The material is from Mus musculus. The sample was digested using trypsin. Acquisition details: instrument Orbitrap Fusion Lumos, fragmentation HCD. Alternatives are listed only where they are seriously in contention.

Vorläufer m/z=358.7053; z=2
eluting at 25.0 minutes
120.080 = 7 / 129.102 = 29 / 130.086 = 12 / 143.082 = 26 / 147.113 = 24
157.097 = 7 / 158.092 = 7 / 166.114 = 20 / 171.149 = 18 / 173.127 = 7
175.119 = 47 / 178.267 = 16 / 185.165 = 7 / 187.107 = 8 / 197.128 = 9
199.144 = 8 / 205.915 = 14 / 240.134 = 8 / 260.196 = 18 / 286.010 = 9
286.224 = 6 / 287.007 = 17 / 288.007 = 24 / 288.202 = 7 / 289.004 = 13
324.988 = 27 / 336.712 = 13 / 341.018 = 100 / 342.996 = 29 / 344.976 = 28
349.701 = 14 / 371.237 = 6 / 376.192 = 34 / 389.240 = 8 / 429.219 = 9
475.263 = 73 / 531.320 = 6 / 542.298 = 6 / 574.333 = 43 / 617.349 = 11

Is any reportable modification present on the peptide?
Yes. What should be reported: carbamylation on the N-terminus.

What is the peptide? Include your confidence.
[Carbamyl]-VVVSGGR [probable, 90%]

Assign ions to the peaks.
175.119 y1+; 376.192 y4+; 475.263 y5+; 574.333 y6+; 143.082 b1+; 542.298 b6+; 158.092 y1-NH3+; 349.701 parent-H2O++

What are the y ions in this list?
y1, y4, y5 and y6.

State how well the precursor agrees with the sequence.
The calculated m/z equals 358.7061; accordingly, the error equals -2.3 ppm.

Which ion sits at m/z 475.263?
That peak, m/z 475.263, is y5+: the last 5 residues (VSGGR), charge 1+.